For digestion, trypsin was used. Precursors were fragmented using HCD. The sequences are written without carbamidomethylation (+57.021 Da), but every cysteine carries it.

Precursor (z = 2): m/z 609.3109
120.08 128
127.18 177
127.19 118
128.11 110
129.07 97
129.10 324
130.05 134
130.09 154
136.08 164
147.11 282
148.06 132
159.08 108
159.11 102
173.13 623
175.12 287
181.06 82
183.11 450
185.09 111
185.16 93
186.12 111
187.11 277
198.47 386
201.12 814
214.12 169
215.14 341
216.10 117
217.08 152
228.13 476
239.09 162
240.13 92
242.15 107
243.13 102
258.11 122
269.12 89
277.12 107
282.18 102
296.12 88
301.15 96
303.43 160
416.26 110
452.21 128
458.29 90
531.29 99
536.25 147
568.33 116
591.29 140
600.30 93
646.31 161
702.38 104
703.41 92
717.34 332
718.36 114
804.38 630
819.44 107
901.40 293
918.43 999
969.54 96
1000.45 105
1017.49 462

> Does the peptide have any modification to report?
No, none.

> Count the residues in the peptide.
11 residues.

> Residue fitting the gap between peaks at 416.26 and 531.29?
Here the gap is 115.03, a match for aspartate (D) with its residue mass of 115.03.

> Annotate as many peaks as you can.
{"y1+ +R": 175.12, "y3+ +IQ": 416.26, "y4+ +D": 531.29, "y5+ +D": 646.31, "y6+ +A": 717.34, "y7+ +S": 804.38, "y8+ +N": 918.43, "y9+ +V": 1017.49, "b2+ +VT": 201.12, "y8-NH3+": 901.40, "b2-H2O+": 183.11, "b3-H2O+": 282.18, "a2+": 173.13, "precursor-H2O++": 600.30, "internal-SA": 159.08, "internal-VN-CO": 186.12, "internal-VN": 214.12, "internal-IQ": 242.15, "internal-VNS": 301.15}

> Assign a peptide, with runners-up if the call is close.
VTVNSADDIQR
Estimated probability: 99%

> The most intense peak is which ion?
m/z 918.43 = y8+; the last 8 residues (NSADDIQR), charge 1+.

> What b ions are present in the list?
b2.

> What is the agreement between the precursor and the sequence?
Using the theoretical m/z of 609.3097, one obtains an error of +2.0 ppm.